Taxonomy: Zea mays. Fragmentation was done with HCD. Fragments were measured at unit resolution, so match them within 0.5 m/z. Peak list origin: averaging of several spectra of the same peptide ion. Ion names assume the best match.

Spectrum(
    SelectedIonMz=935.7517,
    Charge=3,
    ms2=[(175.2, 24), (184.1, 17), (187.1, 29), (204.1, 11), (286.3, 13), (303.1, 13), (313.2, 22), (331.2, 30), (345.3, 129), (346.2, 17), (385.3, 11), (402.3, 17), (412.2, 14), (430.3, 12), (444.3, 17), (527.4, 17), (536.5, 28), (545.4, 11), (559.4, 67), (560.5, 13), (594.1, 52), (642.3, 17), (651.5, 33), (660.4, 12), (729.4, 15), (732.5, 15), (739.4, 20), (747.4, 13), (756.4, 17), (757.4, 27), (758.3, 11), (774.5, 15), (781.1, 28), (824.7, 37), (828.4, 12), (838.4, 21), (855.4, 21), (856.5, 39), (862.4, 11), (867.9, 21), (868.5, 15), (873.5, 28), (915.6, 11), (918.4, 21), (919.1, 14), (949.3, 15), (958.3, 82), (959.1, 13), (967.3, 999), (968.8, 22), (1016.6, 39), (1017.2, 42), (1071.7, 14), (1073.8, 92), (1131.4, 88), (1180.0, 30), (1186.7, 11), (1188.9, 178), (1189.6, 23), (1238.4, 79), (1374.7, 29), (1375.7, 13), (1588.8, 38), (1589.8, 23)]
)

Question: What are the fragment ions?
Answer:
  175.2 y1
  313.2 b4-H2O
  331.2 b4
  345.3 y3
  559.4 y5
  560.5 y5 M+1
  594.1 y11²⁺
  651.5 y12²⁺
  757.4 b8-NH3
  758.3 b8-NH3 M+1
  781.1 y15²⁺
  824.7 y16²⁺
  855.4 b9-H2O
  856.5 b9-NH3
  873.5 b9
  918.4 y18²⁺
  958.3 y19-H2O²⁺
  967.3 y19²⁺
  1016.6 y20²⁺
  1073.8 y21²⁺
  1131.4 y22²⁺
  1188.9 y23²⁺
  1238.4 y24²⁺
  1374.7 y27²⁺

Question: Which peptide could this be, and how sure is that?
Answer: GSGEVDDNVPTSSGSDDDRGLADVDGLR (99%)

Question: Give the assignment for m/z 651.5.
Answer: The ion at m/z 651.5 is y12²⁺, corresponding to the last 12 residues (DDRGLADVDGLR), charge 2+.

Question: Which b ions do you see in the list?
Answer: b4 and b9.

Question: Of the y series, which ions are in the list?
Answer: y1, y3, y5, y11, y12, y15, y16, y18, y19, y20, y21, y22, y23, y24 and y27.

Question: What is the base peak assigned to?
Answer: The ion y19²⁺ accounts for m/z 967.3: the last 19 residues (PTSSGSDDDRGLADVDGLR), charge 2+.